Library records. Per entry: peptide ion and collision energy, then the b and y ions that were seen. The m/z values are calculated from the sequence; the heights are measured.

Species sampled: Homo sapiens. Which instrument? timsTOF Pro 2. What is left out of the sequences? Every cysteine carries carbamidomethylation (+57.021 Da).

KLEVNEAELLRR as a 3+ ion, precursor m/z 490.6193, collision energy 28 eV
242.186 9 b2
279.198 46 y4^2
331.220 3 y2
343.719 7 y5^2
379.238 19 y6^2
443.759 16 y7^2
444.304 8 y3
470.297 8 b4
500.780 42 y8^2
550.315 36 y9^2
557.388 12 y4
614.836 100 y10^2
648.370 14 b11^2
671.378 74 y11^2
686.431 17 y5
713.383 7 b6
757.468 14 y6
886.510 6 y7
913.463 13 b8
1000.553 4 y8
1099.622 8 y9

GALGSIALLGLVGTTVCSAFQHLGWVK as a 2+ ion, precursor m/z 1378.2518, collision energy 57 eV
570.325 80 b7
602.366 83 y5
796.493 93 b9
853.514 19 b10
966.598 100 b11
1065.667 52 b12
1085.589 83 y9
1431.720 19 y12
1532.768 44 y13
1690.837 43 y15

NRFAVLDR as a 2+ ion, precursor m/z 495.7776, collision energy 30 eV
271.151 75 b2
290.146 43 y2
403.230 62 y3
489.257 72 b4
502.298 98 y4
573.336 83 y5
588.325 63 b5
701.409 60 b6
720.404 70 y6
816.436 100 b7

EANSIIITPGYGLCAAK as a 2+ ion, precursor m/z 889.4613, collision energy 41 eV
201.087 26 b2
289.187 6 y3
315.130 14 b3
402.162 39 b4
449.218 15 y4
515.246 44 b5
562.302 13 y5
619.323 13 y6
628.330 32 b6
741.414 24 b7
782.387 6 y7
839.408 18 y8
842.462 19 b8
936.461 99 y9
1037.508 87 y10
1150.593 45 y11
1159.599 7 b11
1216.621 7 b12
1263.677 100 y12
1376.761 19 y13
1463.793 6 y14
1631.810 26 b16

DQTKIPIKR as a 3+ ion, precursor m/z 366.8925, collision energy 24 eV
244.093 35 b2
257.179 34 y4^2
303.214 50 y2
345.140 23 b3
416.298 56 y3
513.351 100 y4
586.320 83 b5
626.435 39 y5

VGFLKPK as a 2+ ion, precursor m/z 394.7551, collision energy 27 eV
244.166 79 y2
304.166 51 b3
372.261 56 y3
485.345 60 y4
632.413 51 y5
689.434 100 y6

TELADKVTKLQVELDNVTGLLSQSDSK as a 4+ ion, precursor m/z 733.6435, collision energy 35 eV
231.098 29 b2
234.145 26 y2
344.182 28 b3
349.172 25 y3
382.693 32 y7^2
415.219 24 b4
436.204 7 y4
439.235 27 y8^2
530.246 13 b5
564.262 12 y5
614.351 30 b11^2
651.294 100 y6
658.341 24 b6
757.409 28 b7
764.378 35 y7
784.948 13 b14^2
842.462 43 b15^2
858.457 16 b8
877.463 6 y8
899.483 68 b16^2
934.484 21 y9
949.017 30 b17^2
973.508 34 y18^2
1028.052 29 b19^2
1035.532 25 y10
1037.555 25 y19^2
1084.594 32 b20^2
1134.600 6 y11
1326.763 6 b12
1455.805 15 b13

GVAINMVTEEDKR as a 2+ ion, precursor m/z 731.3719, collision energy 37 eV
228.134 20 b3
303.214 56 y2
341.218 20 b4
418.241 42 y3
455.261 19 b5
547.283 39 y4
586.302 9 b6
676.326 23 y5
685.370 8 b7
777.374 75 y6
876.442 100 y7
1007.483 22 y8
1121.526 72 y9
1234.610 9 y10
1305.647 20 y11

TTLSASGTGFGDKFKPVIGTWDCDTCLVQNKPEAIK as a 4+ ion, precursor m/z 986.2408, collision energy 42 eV
403.219 25 b4
557.329 12 y5
570.343 100 y10^2
650.358 11 y11^2
700.882 76 y12^2
749.880 72 b15^2
798.407 55 b16^2
799.467 32 y7
895.924 25 y15^2
980.468 65 b11
983.518 31 b20^2
988.964 45 y16^2
1026.594 38 y9
1067.998 83 y18^2
1095.495 11 b12
1124.541 24 y19^2
1174.075 27 y20^2
1222.601 23 y21^2
1223.590 26 b13
1299.709 11 y11
1370.659 11 b14
1458.681 52 b27^2
1498.754 24 b15

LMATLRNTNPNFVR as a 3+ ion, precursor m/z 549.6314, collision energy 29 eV
245.132 37 b2
535.299 29 y4
615.839 27 y10^2
632.352 57 y5
666.363 40 y11^2
701.881 75 y12^2
746.394 15 y6
767.401 100 y13^2
800.445 16 b7
847.442 7 y7
901.492 7 b8

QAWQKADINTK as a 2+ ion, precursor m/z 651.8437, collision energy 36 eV
248.160 56 y2
362.203 20 y3
386.182 80 b3
475.287 85 y4
514.241 39 b4
590.314 18 y5
661.352 100 y6
789.446 97 y7
828.400 51 b7
1103.584 16 y9